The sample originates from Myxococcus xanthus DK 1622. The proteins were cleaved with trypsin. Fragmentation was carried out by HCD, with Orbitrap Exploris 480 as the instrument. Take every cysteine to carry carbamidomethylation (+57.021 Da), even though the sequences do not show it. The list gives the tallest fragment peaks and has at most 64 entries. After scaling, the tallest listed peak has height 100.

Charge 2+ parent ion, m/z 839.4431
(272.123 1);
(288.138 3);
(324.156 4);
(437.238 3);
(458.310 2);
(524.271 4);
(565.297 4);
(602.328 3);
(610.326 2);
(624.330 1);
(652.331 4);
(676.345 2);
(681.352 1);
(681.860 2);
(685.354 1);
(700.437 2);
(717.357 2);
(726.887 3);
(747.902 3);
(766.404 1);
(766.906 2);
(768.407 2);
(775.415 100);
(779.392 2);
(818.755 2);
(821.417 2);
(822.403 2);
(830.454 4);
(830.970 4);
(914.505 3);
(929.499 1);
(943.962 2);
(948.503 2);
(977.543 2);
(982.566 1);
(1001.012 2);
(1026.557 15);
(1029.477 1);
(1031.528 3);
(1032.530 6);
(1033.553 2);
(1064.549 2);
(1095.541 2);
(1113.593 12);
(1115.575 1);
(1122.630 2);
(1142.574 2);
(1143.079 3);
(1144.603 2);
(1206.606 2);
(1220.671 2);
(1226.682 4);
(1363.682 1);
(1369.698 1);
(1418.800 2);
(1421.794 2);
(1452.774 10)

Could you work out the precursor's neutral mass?
A neutral mass of 1676.872 Da follows from (m/z − 1.00728) × 2.

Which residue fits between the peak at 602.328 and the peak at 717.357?
The residue mass of aspartate (D) is 115.027, which matches the gap of 115.029.

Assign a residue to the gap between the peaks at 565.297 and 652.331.
The residue mass of serine (S) is 87.032, which matches the gap of 87.034.

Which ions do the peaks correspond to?
602.328 -> y6, 717.357 -> y7 +D, 929.499 -> y9 +VL, 1026.557 -> y10 +P, 1113.593 -> y11 +S, 1226.682 -> y12 +L, 1452.774 -> y14 +PE, 726.887 -> y14²⁺, 775.415 -> y15²⁺ +P, 565.297 -> b6, 652.331 -> b7 +S, 766.404 -> y15-H2O²⁺, 766.906 -> y15-NH3²⁺, 830.454 -> precursor-H2O²⁺, 324.156 -> internal PPE, 437.238 -> internal PPEL, 524.271 -> internal PPELS

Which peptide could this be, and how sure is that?
GAPPELSPVLDAEGLGR (0.99)

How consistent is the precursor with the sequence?
Against the calculated m/z of 839.4440, the error is -1.0 ppm.

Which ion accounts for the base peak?
The peak at m/z 775.415 is the ion y15²⁺, which here means the last 15 residues (PPELSPVLDAEGLGR), charge 2+.